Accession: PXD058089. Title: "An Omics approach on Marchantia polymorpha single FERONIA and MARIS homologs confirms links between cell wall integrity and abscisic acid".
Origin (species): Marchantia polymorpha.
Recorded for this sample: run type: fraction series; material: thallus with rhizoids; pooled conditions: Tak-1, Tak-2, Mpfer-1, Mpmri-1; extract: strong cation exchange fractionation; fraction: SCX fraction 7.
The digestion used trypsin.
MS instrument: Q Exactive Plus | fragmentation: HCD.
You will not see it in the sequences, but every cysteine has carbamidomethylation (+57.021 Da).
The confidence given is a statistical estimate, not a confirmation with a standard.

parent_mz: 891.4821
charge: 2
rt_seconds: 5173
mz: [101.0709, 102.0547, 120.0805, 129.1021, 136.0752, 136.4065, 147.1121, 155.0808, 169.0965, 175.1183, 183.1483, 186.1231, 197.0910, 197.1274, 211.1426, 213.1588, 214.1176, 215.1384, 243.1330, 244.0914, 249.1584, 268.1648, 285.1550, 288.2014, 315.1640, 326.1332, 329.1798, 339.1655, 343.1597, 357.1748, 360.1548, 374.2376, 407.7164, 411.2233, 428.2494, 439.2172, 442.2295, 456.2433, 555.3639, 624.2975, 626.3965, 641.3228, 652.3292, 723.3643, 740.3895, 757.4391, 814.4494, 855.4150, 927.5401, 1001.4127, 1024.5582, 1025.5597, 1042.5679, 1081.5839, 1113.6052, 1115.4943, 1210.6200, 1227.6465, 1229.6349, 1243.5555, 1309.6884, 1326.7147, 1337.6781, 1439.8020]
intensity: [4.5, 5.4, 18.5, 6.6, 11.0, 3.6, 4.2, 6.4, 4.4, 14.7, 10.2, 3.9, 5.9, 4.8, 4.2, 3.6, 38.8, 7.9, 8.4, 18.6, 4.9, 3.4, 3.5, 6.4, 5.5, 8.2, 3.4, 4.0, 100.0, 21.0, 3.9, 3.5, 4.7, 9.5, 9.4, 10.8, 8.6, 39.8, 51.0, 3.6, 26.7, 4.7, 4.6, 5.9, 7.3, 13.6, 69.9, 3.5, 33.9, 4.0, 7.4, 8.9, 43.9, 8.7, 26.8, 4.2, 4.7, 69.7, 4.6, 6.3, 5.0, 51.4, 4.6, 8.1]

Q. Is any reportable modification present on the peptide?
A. None.

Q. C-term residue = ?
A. Arginine, symbol R.

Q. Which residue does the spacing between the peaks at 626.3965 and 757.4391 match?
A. Observed 131.0426, residue mass 131.0405, matched to methionine (M).

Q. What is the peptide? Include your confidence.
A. VNEIVNADLGMAPGLLR (confidence 99%)

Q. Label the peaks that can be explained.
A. imm E at 102.0547 | internal PG at 155.0808 | internal AP at 169.0965 | y1 at 175.1183 | a2 at 186.1231 | b2-NH3 at 197.0910 | internal IV at 213.1588 | b2 at 214.1176 | internal EI-CO at 215.1384 | internal EI at 243.1330 | internal NE at 244.0914 | internal PGL at 268.1648 | internal VNA at 285.1550 | y2 at 288.2014 | a3 at 315.1640 | b3-NH3 at 326.1332 | internal NEI-H2O at 339.1655 | b3 at 343.1597 | internal NEI at 357.1748 | a4 at 428.2494 | b4-NH3 at 439.2172 | b4 at 456.2433 | y5 at 555.3639 | y6 at 626.3965 | b6-NH3 at 652.3292 | b7-NH3 at 723.3643 | b7 at 740.3895 | y7 at 757.4391 | y8 at 814.4494 | b8 at 855.4150 | y9 at 927.5401 | y10-H2O at 1024.5582 | y10-H2O iso1 at 1025.5597 | y10 at 1042.5679 | y11 at 1113.6052 | y12-NH3 at 1210.6200 | y12 at 1227.6465 | y13-NH3 at 1309.6884 | y13 at 1326.7147 | y14 at 1439.8020

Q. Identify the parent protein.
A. Peroxidase (AXG93_1881s1470, A0A176W603), residues 47 to 63 (shared; other genes: 1).

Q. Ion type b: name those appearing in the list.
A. b2, b3, b4, b7 and b8.